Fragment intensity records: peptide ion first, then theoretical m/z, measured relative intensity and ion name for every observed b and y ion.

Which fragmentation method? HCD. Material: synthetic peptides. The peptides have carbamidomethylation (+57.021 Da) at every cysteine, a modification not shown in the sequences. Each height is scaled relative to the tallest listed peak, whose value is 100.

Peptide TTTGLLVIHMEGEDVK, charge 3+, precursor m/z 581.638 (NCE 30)
147.113 56 y(1)
203.103 64 b(2)
246.181 91 y(2)
472.711 29 y(8)++
529.253 18 y(9)++
547.272 17 y(5)
578.787 24 y(10)++
635.329 52 y(11)++
676.315 8 y(6)
691.871 7 y(12)++
720.382 54 y(13)++
770.906 100 y(14)++
807.355 34 y(7)
821.429 7 y(15)++
944.414 55 y(8)
1057.498 41 y(9)
1156.567 30 y(10)
1269.651 6 y(11)

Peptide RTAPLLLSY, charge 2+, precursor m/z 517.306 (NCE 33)
182.081 37 y(1)
213.627 1 b(4)++
258.156 1 b(2)
269.113 45 y(2)
270.169 1 b(5)++
326.711 3 b(6)++
329.193 4 b(3)
382.197 1 y(3)
383.253 1 b(7)++
426.246 1 b(4)
426.769 3 b(8)++
539.330 41 b(5)
652.414 100 b(6)
765.498 49 b(7)
852.530 16 b(8)

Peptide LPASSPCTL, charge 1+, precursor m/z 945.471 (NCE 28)
132.102 1 y(1)
211.144 5 b(2)
233.150 1 y(2)
282.181 5 b(3)
369.213 4 b(4)
393.180 7 y(3)
456.245 20 b(5)
490.233 100 y(4)
553.298 1 b(6)
577.265 16 y(5)
664.297 5 y(6)
713.329 6 b(7)
735.334 1 y(7)
814.376 11 b(8)
832.387 26 y(8)

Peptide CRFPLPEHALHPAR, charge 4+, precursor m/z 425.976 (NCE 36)
159.073 4 b(2)++
172.108 5 y(3)++
175.119 30 y(1)
232.607 5 b(3)++
240.638 2 y(4)++
246.156 6 y(2)
317.139 29 b(2)
343.209 28 y(3)
401.228 18 y(7)++
464.207 100 b(3)
480.268 21 y(4)
514.275 4 y(9)++
593.352 22 y(5)
664.389 30 y(6)
674.344 11 b(5)
801.448 8 y(7)
900.440 2 b(7)
930.490 4 y(8)

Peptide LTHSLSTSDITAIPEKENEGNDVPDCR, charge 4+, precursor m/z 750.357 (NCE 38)
175.119 8 y(1)
215.139 3 b(2)
274.118 10 y(4)++
320.177 1 b(6)++
323.652 1 y(5)++
335.150 100 y(2)
352.198 10 b(3)
370.701 1 b(7)++
439.230 12 b(4)
450.177 6 y(3)
471.730 13 b(9)++
528.272 1 b(10)++
547.229 72 y(4)
552.314 9 b(5)
578.796 5 b(11)++
614.314 1 b(12)++
639.346 6 b(6)
646.298 21 y(5)
716.810 6 y(12)++
740.394 3 b(7)
761.325 5 y(6)
781.331 1 y(13)++
827.426 2 b(8)
829.857 14 y(14)++
875.368 2 y(7)
886.399 2 y(15)++
932.389 10 y(8)
942.453 27 b(9)
972.442 1 y(17)++
1055.537 5 b(10)
1061.432 3 y(9)
1156.584 2 b(11)
1175.475 6 y(10)
1227.622 4 b(12)
1304.517 6 y(11)
1340.706 1 b(13)
1432.612 2 y(12)
1561.655 1 y(13)
1658.708 2 y(14)

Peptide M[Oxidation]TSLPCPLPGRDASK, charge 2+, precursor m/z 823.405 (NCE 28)
147.113 4 y(1)
234.145 5 y(2)
249.090 32 b(2)
305.182 4 y(3)
336.122 11 b(3)
449.206 8 b(4)
599.306 27 y(11)++
633.331 4 y(6)
655.848 8 y(12)++
699.364 10 y(13)++
706.290 4 b(6)
730.384 33 y(7)
750.353 4 b(14)++
916.427 5 b(8)
940.521 24 y(9)
1070.501 3 b(10)
1100.552 7 y(10)
1197.604 100 y(11)
1310.688 3 y(12)
1397.721 6 y(13)
1499.698 3 b(14)

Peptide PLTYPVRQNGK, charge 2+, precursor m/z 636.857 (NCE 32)
147.113 8 y(1)
204.134 5 y(2)
211.144 47 b(2)
312.192 44 b(3)
318.177 1 y(3)
399.733 13 y(7)++
446.236 2 y(4)
475.255 7 b(4)
481.264 7 y(8)++
531.788 19 y(9)++
563.804 2 b(10)++
588.330 14 y(10)++
602.337 5 y(5)
701.405 5 y(6)
798.458 100 y(7)
827.477 1 b(7)
955.536 3 b(8)
961.521 32 y(8)
1062.569 74 y(9)
1069.579 3 b(9)
1126.600 2 b(10)
1175.653 12 y(10)

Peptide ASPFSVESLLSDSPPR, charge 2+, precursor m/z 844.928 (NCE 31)
159.076 5 b(2)
175.119 6 y(1)
256.129 5 b(3)
369.224 37 y(3)
403.198 4 b(4)
456.257 61 y(4)
490.230 2 b(5)
571.283 23 y(5)
589.298 4 b(6)
658.315 56 y(6)
718.341 2 b(7)
765.894 47 y(14)++
771.400 57 y(7)
805.373 2 b(8)
884.484 24 y(8)
918.457 7 b(9)
971.516 65 y(9)
1100.558 100 y(10)
1199.627 36 y(11)
1286.659 53 y(12)
1433.727 15 y(13)
1530.780 6 y(14)

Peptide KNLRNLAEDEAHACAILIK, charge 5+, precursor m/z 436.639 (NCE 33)
147.113 100 y(1)
187.144 6 y(3)++
243.686 1 y(4)++
256.669 1 b(4)++
260.197 46 y(2)
313.690 13 b(5)++
332.860 3 y(9)+++
356.229 22 b(3)
370.232 19 b(6)++
373.281 63 y(3)
405.751 21 b(7)++
463.268 4 y(8)++
464.572 39 b(12)+++
470.272 11 b(8)++
486.365 7 y(4)
488.251 20 b(13)+++
498.787 3 y(9)++
512.330 1 b(4)
527.786 16 b(9)++
541.595 30 b(14)+++
563.308 2 y(10)++
565.274 4 b(15)+++
592.307 10 b(10)++
620.821 3 y(11)++
626.373 2 b(5)
627.826 20 b(11)++
696.355 9 b(12)++
717.433 2 y(6)
731.873 8 b(13)++
739.457 1 b(6)
788.470 2 y(7)
811.889 4 b(14)++
847.407 2 b(15)++
1254.644 2 b(11)

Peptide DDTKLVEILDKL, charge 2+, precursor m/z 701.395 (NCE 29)
132.102 6 y(1)
231.061 14 b(2)
260.197 68 y(2)
332.109 12 b(3)
375.224 49 y(3)
460.204 18 b(4)
488.308 36 y(4)
535.845 21 y(9)++
573.288 45 b(5)
586.368 100 y(10)++
601.392 27 y(5)
635.848 8 b(11)++
643.882 27 y(11)++
672.356 44 b(6)
730.435 41 y(6)
801.399 32 b(7)
829.503 56 y(7)
914.483 59 b(8)
942.587 70 y(8)
1027.567 36 b(9)
1070.682 13 y(9)
1142.594 61 b(10)
1270.689 2 b(11)

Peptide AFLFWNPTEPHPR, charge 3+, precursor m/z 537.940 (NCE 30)
175.119 3 y(1)
219.113 60 b(2)
253.645 6 y(4)++
272.172 16 y(2)
332.197 23 b(3)
368.690 1 y(6)++
409.231 3 y(3)
417.217 40 y(7)++
474.238 21 y(8)++
479.265 3 b(4)
506.283 52 y(4)
567.278 12 y(9)++
635.326 13 y(5)
640.812 14 y(10)++
665.345 1 b(5)
697.354 7 y(11)++
736.374 13 y(6)
779.388 1 b(6)
833.426 100 y(7)
947.469 29 y(8)
1133.549 7 y(9)

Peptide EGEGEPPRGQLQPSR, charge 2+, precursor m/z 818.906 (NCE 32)
175.119 12 y(1)
187.071 6 b(2)
316.114 1 b(3)
359.204 8 y(3)
487.262 2 y(4)
568.320 100 y(10)++
661.352 36 y(12)++
725.873 1 y(13)++
754.384 40 y(14)++
785.426 7 y(7)
852.385 2 b(8)
1278.607 16 b(12)
1462.692 2 b(14)

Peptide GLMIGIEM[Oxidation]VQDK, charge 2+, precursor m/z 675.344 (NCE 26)
147.113 7 y(1)
171.113 14 b(2)
262.140 9 y(2)
302.153 56 b(3)
390.198 6 y(3)
415.237 18 b(4)
472.259 15 b(5)
524.771 25 y(9)++
585.343 5 b(6)
590.291 21 y(10)++
636.302 7 y(5)
646.833 3 y(11)++
714.385 4 b(7)
765.345 29 y(6)
878.429 9 y(7)
935.450 100 y(8)
960.489 4 b(9)
1048.534 29 y(9)
1179.575 7 y(10)

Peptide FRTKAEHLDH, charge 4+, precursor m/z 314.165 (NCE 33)
152.592 1 b(2)++
156.077 100 y(1)
192.598 1 y(3)++
261.127 32 y(4)++
271.104 56 y(2)
302.682 2 b(5)++
304.177 25 b(2)
325.648 3 y(5)++
361.167 6 y(6)++
369.528 3 y(9)+++
384.188 28 y(3)
405.224 6 b(3)
425.214 1 y(7)++
435.733 5 b(7)++
521.247 11 y(4)
533.319 4 b(4)
604.357 1 b(5)
650.289 3 y(5)
721.326 3 y(6)